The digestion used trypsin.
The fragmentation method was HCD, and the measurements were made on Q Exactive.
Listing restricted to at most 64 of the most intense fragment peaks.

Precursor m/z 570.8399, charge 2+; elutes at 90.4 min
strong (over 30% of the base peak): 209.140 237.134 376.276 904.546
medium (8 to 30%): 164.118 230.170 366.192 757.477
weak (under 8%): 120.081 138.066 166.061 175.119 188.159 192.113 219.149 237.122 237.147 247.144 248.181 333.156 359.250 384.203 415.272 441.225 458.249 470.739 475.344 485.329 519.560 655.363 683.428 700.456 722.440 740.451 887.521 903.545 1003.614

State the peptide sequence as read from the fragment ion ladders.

Precursor at m/z 570.8399 and 2+, hence neutral mass 1139.665 Da.

y ladder (C-terminus first), start = water + proton (19.018):
y1 376.276: +357.258 = K(+229.16)
y2 475.344: +99.068 = V
y4 700.456: +225.112 = a gap, perhaps P + Q
y5 757.477: +57.021 = G
y6 904.546: +147.069 = F
y7 1003.614: +99.068 = V
The whole peptide (MH+) lies 137.06 above the last y ion, matching H

The b-ion series, read from the N-terminus, with a start of 1.007 (one proton):
b2 237.134: +236.127 = a gap, perhaps H + V
b3 384.203: +147.069 = F
b4 441.225: +57.022 = G

Partial sequence: HVFG(225.112 Da)VK(+229.16).

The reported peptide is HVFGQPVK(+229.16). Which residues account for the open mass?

QP accounts for the 225.112 gap (calc. 225.111).
The whole peptide comes to 1139.665 Da, against 1139.665 measured.

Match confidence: 0.99
Peak assignments: 120.081 = imm. F, 209.140 = a(2), 219.149 = internal-VF-CO, 230.170 = cleaved tag, 237.134 = b(2), 247.144 = internal-VF, 333.156 = internal-FGQ, 359.250 = y(1)-NH3, 366.192 = b(3)-H2O, 376.276 = y(1), 384.203 = b(3), 441.225 = b(4), 475.344 = y(2), 683.428 = y(4)-NH3, 700.456 = y(4), 740.451 = y(5)-NH3, 757.477 = y(5), 887.521 = y(6)-NH3, 904.546 = y(6), 1003.614 = y(7)